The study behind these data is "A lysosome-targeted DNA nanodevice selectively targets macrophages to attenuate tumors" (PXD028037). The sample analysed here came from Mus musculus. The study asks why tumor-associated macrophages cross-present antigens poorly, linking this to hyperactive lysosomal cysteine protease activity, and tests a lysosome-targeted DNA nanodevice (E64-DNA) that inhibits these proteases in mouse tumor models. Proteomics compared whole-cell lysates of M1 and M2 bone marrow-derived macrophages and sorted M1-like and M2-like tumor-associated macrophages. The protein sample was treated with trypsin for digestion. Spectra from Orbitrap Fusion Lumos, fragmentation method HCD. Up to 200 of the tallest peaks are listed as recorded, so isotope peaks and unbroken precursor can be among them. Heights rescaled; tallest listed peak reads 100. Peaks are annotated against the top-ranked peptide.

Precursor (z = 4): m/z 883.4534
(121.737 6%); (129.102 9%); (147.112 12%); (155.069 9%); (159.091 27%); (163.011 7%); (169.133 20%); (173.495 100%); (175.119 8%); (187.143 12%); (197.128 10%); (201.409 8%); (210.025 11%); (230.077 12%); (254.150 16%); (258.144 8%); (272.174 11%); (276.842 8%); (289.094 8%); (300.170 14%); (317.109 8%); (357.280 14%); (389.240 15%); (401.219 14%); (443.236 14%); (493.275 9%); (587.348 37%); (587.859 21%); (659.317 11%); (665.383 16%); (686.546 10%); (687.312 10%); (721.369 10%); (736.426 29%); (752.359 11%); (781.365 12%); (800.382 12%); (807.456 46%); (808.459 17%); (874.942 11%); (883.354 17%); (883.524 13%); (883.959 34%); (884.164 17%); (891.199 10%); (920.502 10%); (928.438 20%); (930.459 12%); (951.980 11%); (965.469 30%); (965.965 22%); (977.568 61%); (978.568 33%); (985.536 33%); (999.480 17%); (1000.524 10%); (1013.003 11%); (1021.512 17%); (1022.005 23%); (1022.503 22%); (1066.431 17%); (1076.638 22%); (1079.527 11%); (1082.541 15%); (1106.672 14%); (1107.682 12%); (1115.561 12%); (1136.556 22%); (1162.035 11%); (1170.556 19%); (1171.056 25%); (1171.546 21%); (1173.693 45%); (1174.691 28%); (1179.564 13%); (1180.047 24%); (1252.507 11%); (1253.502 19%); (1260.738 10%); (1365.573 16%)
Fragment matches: 147.112 (y1 +K); 389.240 (y3 +LE); 665.383 (y5 +YI); 736.426 (y6 +A); 807.456 (y7 +A); 977.568 (y9 +GL); 1076.638 (y10 +V); 1173.693 (y11 +P); 587.348 (y11^2); 1260.738 (y12 +S); 687.312 (b6); 800.382 (b7 +I); 928.438 (b8 +Q); 999.480 (b9 +A); 1021.512 (b19^2); 1179.564 (b22^2 +NDS); 129.102 (y1-18); 258.144 (y2-18); 1082.541 (b10-18); 1013.003 (b19-17^2); 1170.556 (b22-18^2); 659.317 (a6); 254.150 (int. PVG); 317.109 (int. NDS); 808.459 (y7 isotope); 978.568 (y9 isotope); 1171.056 (b22-18^2 isotope); 1174.691 (y11 isotope)
Likeliest peptide: ESGYLHIQATKPDTVGC[Carbamidomethyl]ALNDSPVGLAAYILEK - 90%
PTMs: carbamidomethylation on C17
Elemental formula: C156H248N40O51S
Precursor mass error: +2.3 ppm
Backbone bonds with an ion: 14 of 32
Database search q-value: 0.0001
Species: Mus musculus
Observed mass: 3529.784 Da
Stretches of unproven order: E1-H6, T10-L19, N20-D21, G25-L26, Y29-I30, L31-E32